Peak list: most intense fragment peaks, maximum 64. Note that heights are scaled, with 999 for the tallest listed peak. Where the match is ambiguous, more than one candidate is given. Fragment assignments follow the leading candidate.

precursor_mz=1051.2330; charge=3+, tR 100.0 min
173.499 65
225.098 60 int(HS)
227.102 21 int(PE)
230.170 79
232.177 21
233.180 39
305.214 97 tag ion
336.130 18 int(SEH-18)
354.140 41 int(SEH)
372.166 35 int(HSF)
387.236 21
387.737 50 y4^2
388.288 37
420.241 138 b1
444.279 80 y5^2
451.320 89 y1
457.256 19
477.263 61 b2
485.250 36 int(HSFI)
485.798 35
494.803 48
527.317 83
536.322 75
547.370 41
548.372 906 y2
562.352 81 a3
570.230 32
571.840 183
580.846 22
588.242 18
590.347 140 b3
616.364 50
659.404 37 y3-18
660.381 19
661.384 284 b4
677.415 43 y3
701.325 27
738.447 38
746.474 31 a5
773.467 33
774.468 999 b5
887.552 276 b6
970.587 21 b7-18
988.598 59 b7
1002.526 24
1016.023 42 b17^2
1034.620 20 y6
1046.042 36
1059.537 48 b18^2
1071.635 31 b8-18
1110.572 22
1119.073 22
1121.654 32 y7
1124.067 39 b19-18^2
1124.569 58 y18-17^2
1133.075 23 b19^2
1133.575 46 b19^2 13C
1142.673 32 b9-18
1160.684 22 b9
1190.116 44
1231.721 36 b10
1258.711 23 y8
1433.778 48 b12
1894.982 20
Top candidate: (tmtpro)-DGIAIITTAASDMLSEHSFIPEPK(tmtpro)
P(correct): 99%
Modifications: a TMTpro tag on the N-terminus and a TMTpro tag on K24
Chemical formula: C128[13C]14H229N29[15N]4O44S
Monoisotopic mass: 3150.6768 Da
Precursor error: +0.1 ppm
Share of listed intensity explained: 78%
Backbone bonds with an ion: 18 of 23
Source protein: Glutamate receptor ionotropic, NMDA 2B (Grin2b, Q00960)
Protein positions: 295-318
Measured neutral mass: 3150.677 Da
Stretches of unproven order: T8-A9, S11-D12, M13-E16

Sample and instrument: This sample is of Rattus norvegicus origin. The sample: material: whole brain. The peptides result from digestion with trypsin. These are HCD spectra acquired on Orbitrap Fusion.